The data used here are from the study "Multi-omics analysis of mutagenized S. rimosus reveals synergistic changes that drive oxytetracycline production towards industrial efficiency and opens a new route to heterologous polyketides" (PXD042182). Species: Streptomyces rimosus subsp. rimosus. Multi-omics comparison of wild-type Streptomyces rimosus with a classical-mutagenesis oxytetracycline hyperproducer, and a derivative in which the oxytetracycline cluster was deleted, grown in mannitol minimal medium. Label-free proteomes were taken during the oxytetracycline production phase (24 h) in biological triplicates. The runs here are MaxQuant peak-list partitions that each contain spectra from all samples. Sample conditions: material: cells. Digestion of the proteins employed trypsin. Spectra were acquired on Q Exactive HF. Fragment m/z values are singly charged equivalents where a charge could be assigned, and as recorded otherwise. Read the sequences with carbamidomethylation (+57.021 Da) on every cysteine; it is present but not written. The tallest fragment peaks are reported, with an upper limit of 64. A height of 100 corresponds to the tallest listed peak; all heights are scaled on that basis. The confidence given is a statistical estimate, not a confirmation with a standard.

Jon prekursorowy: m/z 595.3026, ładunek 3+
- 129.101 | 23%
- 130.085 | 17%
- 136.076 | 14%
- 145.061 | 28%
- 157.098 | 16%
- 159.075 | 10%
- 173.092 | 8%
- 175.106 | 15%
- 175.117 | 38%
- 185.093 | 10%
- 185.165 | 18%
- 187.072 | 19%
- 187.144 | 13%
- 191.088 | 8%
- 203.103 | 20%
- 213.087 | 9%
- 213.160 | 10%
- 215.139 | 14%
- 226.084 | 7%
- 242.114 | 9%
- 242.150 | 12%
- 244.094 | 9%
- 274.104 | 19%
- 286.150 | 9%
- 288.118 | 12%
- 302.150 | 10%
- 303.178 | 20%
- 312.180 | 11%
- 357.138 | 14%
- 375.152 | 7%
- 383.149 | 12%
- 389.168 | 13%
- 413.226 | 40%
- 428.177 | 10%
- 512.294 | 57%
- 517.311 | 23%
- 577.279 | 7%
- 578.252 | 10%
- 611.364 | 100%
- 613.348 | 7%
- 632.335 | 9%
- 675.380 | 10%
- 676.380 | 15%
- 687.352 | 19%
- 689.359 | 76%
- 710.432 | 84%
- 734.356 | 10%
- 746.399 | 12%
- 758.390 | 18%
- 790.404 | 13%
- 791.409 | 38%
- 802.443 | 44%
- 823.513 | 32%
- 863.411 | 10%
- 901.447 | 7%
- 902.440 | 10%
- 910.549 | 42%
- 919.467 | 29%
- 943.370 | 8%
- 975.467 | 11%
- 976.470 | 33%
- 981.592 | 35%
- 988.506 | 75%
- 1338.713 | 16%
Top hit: SGETANGGEASLVVVTHR, probability 0.99
Elemental formula: C73H122N24O28; Precursor mass error: -0.0 ppm; Explained intensity: 42%; Protein: Homoserine dehydrogenase (hom, A0ABY3YYX2); Protein positions: 393-410; Neutral mass: 1782.886 Da
Peak labels:
- 129.101 | 23% "none"
- 130.085 | 17% "none"
- 136.076 | 14% "none"
- 145.061 | 28% "b2"
- 157.098 | 16% "none"
- 159.075 | 10% "none"
- 173.092 | 8% "none"
- 175.106 | 15% "none"
- 175.117 | 38% "y1"
- 185.093 | 10% "none"
- 185.165 | 18% "none"
- 187.072 | 19% "none"
- 187.144 | 13% "none"
- 191.088 | 8% "none"
- 203.103 | 20% "none"
- 213.087 | 9% "none"
- 213.160 | 10% "none"
- 215.139 | 14% "none"
- 226.084 | 7% "internal GGE-H2O"
- 242.114 | 9% "none"
- 242.150 | 12% "none"
- 244.094 | 9% "internal GGE"
- 274.104 | 19% "b3"
- 286.150 | 9% "none"
- 288.118 | 12% "internal GET"
- 302.150 | 10% "none"
- 303.178 | 20% "none"
- 312.180 | 11% "y2"
- 357.138 | 14% "b4-H2O"
- 375.152 | 7% "b4"
- 383.149 | 12% "none"
- 389.168 | 13% "none"
- 413.226 | 40% "y3"
- 428.177 | 10% "b5-H2O"
- 512.294 | 57% "y4"
- 517.311 | 23% "none"
- 577.279 | 7% "none"
- 578.252 | 10% "none"
- 611.364 | 100% "y5"
- 613.348 | 7% "none"
- 632.335 | 9% "none"
- 675.380 | 10% "none"
- 676.380 | 15% "none"
- 687.352 | 19% "none"
- 689.359 | 76% "none"
- 710.432 | 84% "y6"
- 734.356 | 10% "none"
- 746.399 | 12% "none"
- 758.390 | 18% "none"
- 790.404 | 13% "none"
- 791.409 | 38% "none"
- 802.443 | 44% "none"
- 823.513 | 32% "y7"
- 863.411 | 10% "none"
- 901.447 | 7% "none"
- 902.440 | 10% "none"
- 910.549 | 42% "y8"
- 919.467 | 29% "none"
- 943.370 | 8% "b11-H2O"
- 975.467 | 11% "none"
- 976.470 | 33% "none"
- 981.592 | 35% "y9"
- 988.506 | 75% "none"
- 1338.713 | 16% "y13"